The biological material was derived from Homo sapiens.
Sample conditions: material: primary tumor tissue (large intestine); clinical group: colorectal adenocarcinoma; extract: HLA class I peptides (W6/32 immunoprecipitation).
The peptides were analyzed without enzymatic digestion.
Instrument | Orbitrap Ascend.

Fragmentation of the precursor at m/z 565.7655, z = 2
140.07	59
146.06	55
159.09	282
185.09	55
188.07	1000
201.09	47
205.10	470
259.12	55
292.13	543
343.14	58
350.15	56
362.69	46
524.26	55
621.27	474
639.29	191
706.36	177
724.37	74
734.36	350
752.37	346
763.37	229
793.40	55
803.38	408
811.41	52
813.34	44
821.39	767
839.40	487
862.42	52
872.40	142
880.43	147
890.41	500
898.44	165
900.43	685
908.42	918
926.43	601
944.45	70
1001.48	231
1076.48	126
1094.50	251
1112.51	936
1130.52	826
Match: ETHRDLSSW (99%)
Molecular formula: C48H71N15O17
Monoisotopic mass: 1129.5152 Da
Precursor error: +1.1 ppm
Backbone bonds with an ion: 8 of 8
Protein's organism: Homo sapiens
Neutral mass: 1129.516 Da
Residues the ladder does not order: none
Ion assignments: [(159.09, "Imm-W"), (205.10, "y1"), (292.13, "y2"), (350.15, "b3-H2O"), (524.26, "b4"), (621.27, "b5-H2O"), (639.29, "b5"), (724.37, "a6"), (734.36, "b6-H2O"), (752.37, "b6"), (763.37, "y6"), (811.41, "a7"), (821.39, "b7-H2O"), (839.40, "b7"), (898.44, "a8"), (900.43, "y7"), (908.42, "b8-H2O"), (926.43, "b8"), (1001.48, "y8"), (1130.52, "precursor")]